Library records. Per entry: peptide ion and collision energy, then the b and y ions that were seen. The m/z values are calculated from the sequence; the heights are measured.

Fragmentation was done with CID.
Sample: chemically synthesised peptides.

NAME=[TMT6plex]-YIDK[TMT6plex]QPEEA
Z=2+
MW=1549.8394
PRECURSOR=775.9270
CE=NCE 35
m/e,I(rel),ion
393.2336,16,b1
445.1929,9,y4
489.8049,12,b4 2+
506.3176,10,b2
523.2718,2,y7 2+
553.8342,66,b5 2+
573.2515,2,y5
602.3605,5,b6 2+
621.3445,100,b3
666.8818,82,b7 2+
731.4031,76,b8 2+
930.5094,81,y6
978.6024,9,b4
1045.5364,17,y7
1106.6610,28,b5
1158.6204,17,y8

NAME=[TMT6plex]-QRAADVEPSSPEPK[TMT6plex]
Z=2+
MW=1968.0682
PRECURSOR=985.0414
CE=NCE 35
m/e,I(rel),ion
376.2757,4,y1
473.3285,66,y2
514.3299,3,b2
585.3670,1,b3
602.3711,1,y3
635.8331,2,b10 2+
656.4041,6,b4
657.3430,3,y10 2+
684.3595,2,b11 2+
699.4238,32,y4
748.8807,7,b12 2+
771.4311,100,b5
786.4559,9,y5
797.4072,5,b13 2+
806.4306,3,y13 2+
870.4995,12,b6
873.4879,3,y6
970.5406,49,y7
999.5421,37,b7
1096.5948,1,b8
1099.5833,6,y8
1183.6268,4,b9
1198.6517,65,y9
1270.6589,12,b10
1313.6786,4,y10
1367.7117,2,b11
1384.7157,3,y11
1455.7528,4,y12
1496.7543,59,b12
1611.8540,3,y13

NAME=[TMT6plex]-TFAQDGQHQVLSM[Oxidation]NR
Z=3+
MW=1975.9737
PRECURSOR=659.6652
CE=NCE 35
m/e,I(rel),ion
436.1973,3,y3
478.2863,7,b2
500.7533,21,y8 2+
523.2293,21,y4
549.3234,21,b3
557.7776,31,b8 2+
593.2933,69,y10 2+
621.8069,97,b9 2+
636.3134,38,y5
671.3411,66,b10 2+
677.3820,10,b4
727.8831,28,b11 2+
735.3818,45,y6
771.3991,3,b12 2+
792.4089,100,b5
849.4304,7,b6
863.4404,34,y7
901.9383,7,b14 2+
977.4890,45,b7
1000.4993,7,y8
1114.5479,3,b8

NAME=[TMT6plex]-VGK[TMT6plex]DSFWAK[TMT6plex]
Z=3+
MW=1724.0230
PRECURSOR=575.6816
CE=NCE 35
m/e,I(rel),ion
329.2386,5,b1
372.2626,2,b3 2+
376.2757,10,y1
386.2601,1,b2
429.7761,100,b4 2+
447.3128,13,y2
473.2921,9,b5 2+
546.8263,12,b6 2+
633.3922,12,y3
639.8660,12,b7 2+
670.3923,1,y7 2+
675.3845,9,b8 2+
698.9031,15,y8 2+
780.4606,4,y4
858.5449,2,b4
867.4926,31,y5
982.5195,1,y6

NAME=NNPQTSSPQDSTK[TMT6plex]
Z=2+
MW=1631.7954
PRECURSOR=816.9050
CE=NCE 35
m/e,I(rel),ion
326.1459,1,b3
376.2757,6,y1
452.7505,2,y6 2+
454.2045,2,b4
477.3234,3,y2
539.7825,2,y8 2+
555.2521,6,b5
564.3555,9,y3
590.3064,2,y9 2+
642.2842,3,b6
679.3824,3,y4
702.8621,100,y11 2+
729.3162,7,b7
759.8835,8,y12 2+
807.4410,10,y5
904.4937,55,y6
991.5258,31,y7
1069.4545,2,b10
1078.5577,16,y8
1179.6055,8,y9
1307.6641,2,y10
1404.7168,1,y11